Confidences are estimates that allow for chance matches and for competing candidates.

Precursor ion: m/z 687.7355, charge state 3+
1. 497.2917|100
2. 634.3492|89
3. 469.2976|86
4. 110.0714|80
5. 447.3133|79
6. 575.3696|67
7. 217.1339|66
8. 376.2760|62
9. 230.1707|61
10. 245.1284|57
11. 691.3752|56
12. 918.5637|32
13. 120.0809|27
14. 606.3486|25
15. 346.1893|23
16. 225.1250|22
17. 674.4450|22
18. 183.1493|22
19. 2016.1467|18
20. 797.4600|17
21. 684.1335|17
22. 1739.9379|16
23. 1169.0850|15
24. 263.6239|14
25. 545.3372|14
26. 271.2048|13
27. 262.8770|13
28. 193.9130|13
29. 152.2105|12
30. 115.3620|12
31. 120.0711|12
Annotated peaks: 376.2760 (y1 +K[+229.1629]), 447.3133 (y2 +A), 575.3696 (y3 +Q), 674.4450 (y4 +V), 918.5637 (y6 +PF), 497.2917 (b3 +[+229.1629]-D[-18.0106]GI), 634.3492 (b4 +H), 691.3752 (b5 +G), 346.1893 (b5++), 469.2976 (a3), 217.1339 (internal-PF-CO), 245.1284 (internal-PF), 110.0714 (imm(H)), 120.0809 (imm(F)), 230.1707 (whole tag)
Best match: [+229.1629]-D[-18.0106]GIHGPLLEPFVQAK[+229.1629]
How sure: fairly high, 85%
Modified residues: a TMT 6/10/11-plex tag on the N-terminus, dehydration on D1 and a TMT 6/10/11-plex tag on K15; Monoisotopic mass: 2060.1824 Da; Intensity explained: 78%; Cleavages seen: 8 of 14; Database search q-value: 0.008; Source protein: Non-receptor tyrosine-protein kinase TYK2 (TYK2, P29597); Location: 449-463; Taxon: Homo sapiens; Precursor neutral mass: 2060.185 Da; Order not fixed by the main ion series: D1-I3, P6-E9, P10-F11

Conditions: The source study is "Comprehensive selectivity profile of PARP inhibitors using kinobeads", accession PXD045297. Sample organism: Homo sapiens. Conditions of this sample: material: lysate mix of HEK293, K-562, HepG2 cells and placenta; method: kinobeads pull-down, TMT labelled. The peptides come from proteins digested with trypsin.